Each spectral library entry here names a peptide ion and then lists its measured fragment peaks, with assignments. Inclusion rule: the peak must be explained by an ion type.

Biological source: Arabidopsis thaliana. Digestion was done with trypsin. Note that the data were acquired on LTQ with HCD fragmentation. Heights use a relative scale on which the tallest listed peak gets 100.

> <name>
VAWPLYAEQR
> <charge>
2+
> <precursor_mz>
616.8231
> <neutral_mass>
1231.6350
mz | int | ion
:-: | :-: | :-:
101.071 | 7 | immonium Q
136.075 | 21 | immonium Y
143.117 | 9 | a2
159.091 | 100 | immonium W
171.113 | 12 | b2
175.119 | 18 | y1
183.149 | 18 | internal PL-CO
211.143 | 12 | internal PL
303.176 | 8 | y2
438.731 | 14 | y7 2+
486.225 | 9 | y4-NH3
503.261 | 7 | y4
666.318 | 20 | y5
779.403 | 10 | y6
876.455 | 57 | y7
P(correct): 99%

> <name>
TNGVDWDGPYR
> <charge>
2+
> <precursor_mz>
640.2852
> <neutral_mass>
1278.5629
mz | int | ion
:-: | :-: | :-:
136.075 | 100 | immonium Y
159.091 | 32 | immonium W
175.119 | 28 | y1
216.097 | 30 | b2
273.119 | 23 | b3
355.160 | 16 | b4-NH3
492.257 | 36 | y4
793.357 | 15 | y6
908.389 | 30 | y7
1064.473 | 37 | y9
P(correct): 99%